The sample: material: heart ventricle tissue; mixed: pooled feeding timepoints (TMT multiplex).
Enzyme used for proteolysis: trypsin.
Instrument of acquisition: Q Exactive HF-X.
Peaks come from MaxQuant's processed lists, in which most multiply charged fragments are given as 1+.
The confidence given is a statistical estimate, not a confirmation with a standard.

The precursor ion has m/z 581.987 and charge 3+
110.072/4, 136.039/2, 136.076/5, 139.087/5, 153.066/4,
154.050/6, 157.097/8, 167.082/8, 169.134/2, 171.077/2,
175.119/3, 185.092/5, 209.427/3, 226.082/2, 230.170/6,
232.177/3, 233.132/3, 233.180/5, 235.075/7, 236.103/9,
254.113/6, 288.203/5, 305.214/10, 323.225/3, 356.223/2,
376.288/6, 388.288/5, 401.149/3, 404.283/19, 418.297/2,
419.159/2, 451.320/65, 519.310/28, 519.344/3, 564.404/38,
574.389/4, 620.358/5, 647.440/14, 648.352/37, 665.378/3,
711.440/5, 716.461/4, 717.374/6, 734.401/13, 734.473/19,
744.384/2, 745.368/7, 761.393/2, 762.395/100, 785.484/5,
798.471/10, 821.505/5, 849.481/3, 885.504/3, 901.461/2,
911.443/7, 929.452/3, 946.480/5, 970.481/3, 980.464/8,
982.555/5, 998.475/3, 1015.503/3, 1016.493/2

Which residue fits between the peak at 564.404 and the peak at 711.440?
Measured gap 147.036 versus residue mass 147.035: a match to methionine (M) with oxidation.

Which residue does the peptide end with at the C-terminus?
Residue: lysine (K).

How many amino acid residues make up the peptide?
Its length is 10 residues.

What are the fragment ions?
451.320: y1 +K[TMTpro]
564.404: y2 +L
711.440: y3 +M[Oxidation]
356.223: y3(2+)
798.471: y4 +S
885.504: y5 +S
982.555: y6 +P
404.283: b1 +[TMTpro]-V
519.310: b2 +D
648.352: b3 +E
762.395: b4 +N
946.480: b6 +PS
647.440: y3-64
734.473: y4-64
821.505: y5-64
744.384: b4-18
745.368: b4-17
929.452: b6-17
1015.503: b7-18
1016.493: b7-17
376.288: a1
620.358: a3
734.401: a4
157.097: int(PS-28)
167.082: int(PS-18)
185.092: int(PS)
235.075: int(SM[Oxidation])
419.159: int(PSSM[Oxidation])
305.214: tag ion

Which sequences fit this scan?
[TMTpro]-VDENPSSM[Oxidation]LK[TMTpro] - secure, 99%

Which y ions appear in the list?
y1, y2, y3, y4, y5 and y6.